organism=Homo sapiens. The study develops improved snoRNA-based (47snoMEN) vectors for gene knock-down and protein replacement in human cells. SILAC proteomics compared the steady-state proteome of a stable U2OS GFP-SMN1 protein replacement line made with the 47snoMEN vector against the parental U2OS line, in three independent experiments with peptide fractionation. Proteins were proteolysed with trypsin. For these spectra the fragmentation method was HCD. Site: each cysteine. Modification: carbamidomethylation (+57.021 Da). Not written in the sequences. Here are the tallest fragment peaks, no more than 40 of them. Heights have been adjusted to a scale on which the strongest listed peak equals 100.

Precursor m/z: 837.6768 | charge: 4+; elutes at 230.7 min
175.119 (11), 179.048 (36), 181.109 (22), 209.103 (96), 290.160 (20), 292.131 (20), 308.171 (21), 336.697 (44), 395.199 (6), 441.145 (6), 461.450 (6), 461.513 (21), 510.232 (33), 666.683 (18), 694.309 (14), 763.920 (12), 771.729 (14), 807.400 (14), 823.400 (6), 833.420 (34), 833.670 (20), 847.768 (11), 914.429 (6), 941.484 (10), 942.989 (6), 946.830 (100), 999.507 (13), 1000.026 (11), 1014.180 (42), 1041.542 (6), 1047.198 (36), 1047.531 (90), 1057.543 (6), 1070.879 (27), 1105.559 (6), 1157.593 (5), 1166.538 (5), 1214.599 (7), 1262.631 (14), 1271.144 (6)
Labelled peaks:
* 946.830 = y24+++
* 209.103 = b2
* 1047.531 = y27+++ iso1
* 336.697 = y5++
* 1014.180 = y26+++
* 1047.198 = y27+++
* 833.420 = precursor-NH3++++
* 510.232 = b5
* 1070.879 = y28+++
* 181.109 = a2
* 308.171 = b3
* 290.160 = b3-H2O
* 833.670 = precursor-NH3++++ iso1
* 666.683 = y16+++
* 771.729 = y19+++
* 807.400 = b8
* 1262.631 = y21-NH3++
* 694.309 = b7
* 999.507 = y16++
* 763.920 = y12++
* 175.119 = y1
* 847.768 = y21+++
* 1214.599 = y20++
* 1271.144 = y21++
* 395.199 = b4
* 942.989 = y15++
Assignment: HAVSDPSILDSLDLNEDEREVLIN(deam)NINRR (confidence 65%); HAVSDPSILDSLDLNEDEREVLINN(deam)INRR (confidence 20%); HAVSDPSILDSLDLNEDEREVLINNIN(deam)RR (confidence 10%)
Protein match: Eukaryotic translation initiation factor 2 subunit 1 (EIF2S1, P05198)
Species: Homo sapiens